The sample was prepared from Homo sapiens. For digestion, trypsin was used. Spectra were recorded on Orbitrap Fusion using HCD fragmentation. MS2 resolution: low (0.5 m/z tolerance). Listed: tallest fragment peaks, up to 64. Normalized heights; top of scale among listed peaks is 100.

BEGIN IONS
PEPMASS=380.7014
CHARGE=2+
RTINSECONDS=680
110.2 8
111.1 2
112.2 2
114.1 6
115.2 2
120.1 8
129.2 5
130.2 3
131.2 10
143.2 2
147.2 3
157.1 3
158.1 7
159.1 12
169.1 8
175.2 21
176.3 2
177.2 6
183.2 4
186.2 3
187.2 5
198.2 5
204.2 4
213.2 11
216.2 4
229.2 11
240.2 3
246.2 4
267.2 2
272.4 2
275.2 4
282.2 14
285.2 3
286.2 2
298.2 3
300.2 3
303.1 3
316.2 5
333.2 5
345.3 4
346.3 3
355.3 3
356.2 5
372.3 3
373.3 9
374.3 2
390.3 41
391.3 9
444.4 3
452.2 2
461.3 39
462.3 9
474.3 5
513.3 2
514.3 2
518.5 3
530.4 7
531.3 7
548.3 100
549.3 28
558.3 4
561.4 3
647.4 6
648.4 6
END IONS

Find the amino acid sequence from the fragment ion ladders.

The neutral mass of the precursor (m/z 380.7014, 2+) is 759.388 Da.

Reading the y ions from the C-terminus, with water plus a proton (19.018) as the start:
y1 175.2: +156.2 = R
y2 246.2: +71.0 = A
y3 333.2: +87.0 = S
y4 390.3: +57.1 = G
y5 461.3: +71.0 = A
y6 548.3: +87.0 = S
y7 647.4: +99.1 = V
From the final y ion to the full peptide (MH+): 113.0 = a mass that would fit L/I

Stepping through the b ions from the N-terminus, beginning from a proton (1.007):
b1 114.1: +113.1 = a mass that would fit L/I
b2 213.2: +99.1 = V
b3 300.2: +87.0 = S

These steps get as far as [113.1]VSAGSAR, leaving the gaps open.

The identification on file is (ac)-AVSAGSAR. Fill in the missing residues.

Gap 113.1 -> (ac)-A (113.048)
Its calculated mass is 759.388 Da, and the precursor gives 759.388.

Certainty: almost certain, 99%
Peak identities: b1 at 114.1; y1-18 at 157.1; y1-17 at 158.1; y1 at 175.2; b2 at 213.2; y2-17 at 229.2; y2 at 246.2; b3-18 at 282.2; b3 at 300.2; y3-17 at 316.2; y3 at 333.2; y4-17 at 373.3; y4-17 M+1 at 374.3; y4 at 390.3; y4 M+1 at 391.3; y5 at 461.3; y5 M+1 at 462.3; y6-18 at 530.4; y6-17 at 531.3; y6 at 548.3; y6 M+1 at 549.3; y7 at 647.4